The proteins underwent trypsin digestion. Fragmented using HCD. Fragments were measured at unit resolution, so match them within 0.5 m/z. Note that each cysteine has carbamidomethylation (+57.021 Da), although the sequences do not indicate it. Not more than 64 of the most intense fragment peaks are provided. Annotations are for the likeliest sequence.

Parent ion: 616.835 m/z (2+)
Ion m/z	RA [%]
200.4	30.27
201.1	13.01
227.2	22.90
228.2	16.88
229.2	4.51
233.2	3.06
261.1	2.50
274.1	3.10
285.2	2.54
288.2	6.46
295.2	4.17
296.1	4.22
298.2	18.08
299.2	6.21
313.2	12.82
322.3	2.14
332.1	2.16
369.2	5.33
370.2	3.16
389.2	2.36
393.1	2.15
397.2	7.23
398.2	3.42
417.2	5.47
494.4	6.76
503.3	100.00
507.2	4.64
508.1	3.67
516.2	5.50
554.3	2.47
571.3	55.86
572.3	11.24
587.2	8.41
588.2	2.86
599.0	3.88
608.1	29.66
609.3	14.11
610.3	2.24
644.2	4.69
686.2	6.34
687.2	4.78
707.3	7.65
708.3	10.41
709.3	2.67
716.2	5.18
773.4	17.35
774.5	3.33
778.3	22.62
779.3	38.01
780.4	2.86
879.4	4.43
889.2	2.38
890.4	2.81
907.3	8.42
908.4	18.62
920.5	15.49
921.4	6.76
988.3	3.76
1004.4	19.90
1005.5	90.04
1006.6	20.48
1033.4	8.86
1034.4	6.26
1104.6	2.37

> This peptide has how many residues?
11 amino acid residues.

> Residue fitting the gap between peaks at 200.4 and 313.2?
They sit 112.8 apart, and that matches leucine or isoleucine (L/I) (residue mass 113.1).

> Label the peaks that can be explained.
274.1 y2 +VR | 571.3 y5 +PSI | 773.4 y7 +SD | 920.5 y8 +F | 1033.4 y9 +L | 1104.6 y10 +A | 200.4 b2 +QA | 313.2 b3 +L | 369.2 y3-H2O | 554.3 y5-NH3 | 295.2 b3-H2O | 296.1 b3-NH3 | 644.2 b6-H2O | 285.2 a3 | 608.1 parent-H2O++ | 572.3 y5 13C | 774.5 y7 13C | 921.4 y8 13C | 1034.4 y9 13C

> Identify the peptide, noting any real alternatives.
1. QALFSDPSIVR 99%

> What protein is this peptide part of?
Two-component system WalR/WalK regulatory protein YycH (yycH, Q794W0), residues 242 to 252.

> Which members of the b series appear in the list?
b2 and b3.